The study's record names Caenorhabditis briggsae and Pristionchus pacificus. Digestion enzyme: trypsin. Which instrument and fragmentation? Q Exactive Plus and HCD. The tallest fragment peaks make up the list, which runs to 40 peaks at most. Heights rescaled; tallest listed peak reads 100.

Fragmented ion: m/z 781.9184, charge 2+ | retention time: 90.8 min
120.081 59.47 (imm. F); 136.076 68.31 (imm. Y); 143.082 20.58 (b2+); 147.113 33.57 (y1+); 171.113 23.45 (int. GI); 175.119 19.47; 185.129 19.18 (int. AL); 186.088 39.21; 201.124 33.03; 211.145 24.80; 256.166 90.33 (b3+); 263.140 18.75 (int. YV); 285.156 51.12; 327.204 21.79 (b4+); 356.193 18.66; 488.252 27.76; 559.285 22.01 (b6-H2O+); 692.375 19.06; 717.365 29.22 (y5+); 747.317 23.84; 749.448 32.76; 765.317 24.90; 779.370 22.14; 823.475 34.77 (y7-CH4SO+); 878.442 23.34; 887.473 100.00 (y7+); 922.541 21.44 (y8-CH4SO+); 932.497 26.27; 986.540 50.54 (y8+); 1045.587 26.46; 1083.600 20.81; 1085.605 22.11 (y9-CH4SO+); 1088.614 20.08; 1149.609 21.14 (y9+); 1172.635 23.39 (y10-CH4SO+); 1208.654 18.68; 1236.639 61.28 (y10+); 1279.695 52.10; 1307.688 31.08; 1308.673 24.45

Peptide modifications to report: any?
Yes, list oxidation on M11.

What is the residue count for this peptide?
Peptide length = 14 residues.

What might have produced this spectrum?
AALASYVGIYM[Oxidation]LFK
Confidence: 0.99
Lower-ranked matches: none

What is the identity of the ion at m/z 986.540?
The ion at m/z 986.540 is y8+, corresponding to the last 8 residues (VGIYMLFK), charge 1+.

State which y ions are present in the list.
y1, y5, y7, y8, y9 and y10.

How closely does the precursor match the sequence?
Since the calculated m/z is 781.9180, the error works out to +0.5 ppm.

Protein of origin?
Uncharacterized protein (WBGene00304481, A0A8R1Z673, Pristionchus pacificus), residues 36 to 49.